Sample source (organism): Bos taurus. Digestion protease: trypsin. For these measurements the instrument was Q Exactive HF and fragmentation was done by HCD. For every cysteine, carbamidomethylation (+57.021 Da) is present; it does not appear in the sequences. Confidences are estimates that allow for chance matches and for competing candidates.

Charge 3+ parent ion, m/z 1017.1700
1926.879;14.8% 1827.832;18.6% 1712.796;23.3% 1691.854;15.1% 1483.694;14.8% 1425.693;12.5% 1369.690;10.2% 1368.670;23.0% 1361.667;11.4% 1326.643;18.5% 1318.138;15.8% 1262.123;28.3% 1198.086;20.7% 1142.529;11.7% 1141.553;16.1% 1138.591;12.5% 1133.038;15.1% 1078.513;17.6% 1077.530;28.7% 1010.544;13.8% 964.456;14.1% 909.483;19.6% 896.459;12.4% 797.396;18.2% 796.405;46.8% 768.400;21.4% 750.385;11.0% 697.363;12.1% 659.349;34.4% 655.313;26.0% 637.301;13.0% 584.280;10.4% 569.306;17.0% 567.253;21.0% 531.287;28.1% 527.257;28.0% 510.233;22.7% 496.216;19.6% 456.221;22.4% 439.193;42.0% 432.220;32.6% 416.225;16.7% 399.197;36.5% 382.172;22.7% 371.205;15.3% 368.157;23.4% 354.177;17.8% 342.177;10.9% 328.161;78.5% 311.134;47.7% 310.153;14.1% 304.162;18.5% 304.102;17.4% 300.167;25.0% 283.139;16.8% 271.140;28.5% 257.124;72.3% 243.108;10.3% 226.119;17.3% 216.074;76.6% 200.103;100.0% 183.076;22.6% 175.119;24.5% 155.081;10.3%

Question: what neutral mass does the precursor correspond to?
In daltons, 3048.488, from (m/z − 1.00728) × 3.

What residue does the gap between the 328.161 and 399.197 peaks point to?
The spacing comes out at 71.036. That corresponds to alanine (A), residue mass 71.037.

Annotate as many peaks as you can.
y1 +R 175.119, y2 +E 304.162, y3 +Q 432.220, y4 +V 531.287, y5 +Q 659.349, y6 +H 796.405, y7 +L 909.483, y8 +T 1010.544, y9 +Q 1138.591, y11 +TE 1368.670, y12 +D 1483.694, y14 +TQ 1712.796, y15 +D 1827.832, y16 +V 1926.879, y19 2+ +GAV 1077.530, y20 2+ +Q 1141.553, y21 2+ +I 1198.086, y23 2+ +GA 1262.123, y25 2+ +AQ 1361.667, y27 2+ +GA 1425.693, b2 +AQ 200.103, b3 +G 257.124, b4 +A 328.161, b5 +A 399.197, b6 +Q 527.257, b7 +G 584.280, b8 +A 655.313, b9 +I 768.400, b10 +Q 896.459, y13-H2O 2+ 797.396, y20-NH3 2+ 1133.038, b2-NH3 183.076, b4-H2O 310.153, b4-NH3 311.134, b5-NH3 382.172, b6-NH3 510.233, b7-NH3 567.253, b8-H2O 637.301, b9-H2O 750.385, a4 300.167, a5 371.205, int(AAQ) 271.140

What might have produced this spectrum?
AQGAAQGAIQGAVVDTQDTEQTLHQVQER
Assignment confidence: high, 99%

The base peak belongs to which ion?
m/z 200.103 is identified as b2, representing the first 2 residues (AQ), charge 1+.

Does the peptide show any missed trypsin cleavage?
It has none.

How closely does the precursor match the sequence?
Calc. m/z 1017.1693, error +0.7 ppm.

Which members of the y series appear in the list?
y1, y2, y3, y4, y5, y6, y7, y8, y9, y11, y12, y14, y15, y16, y19, y20, y21, y23, y25 and y27.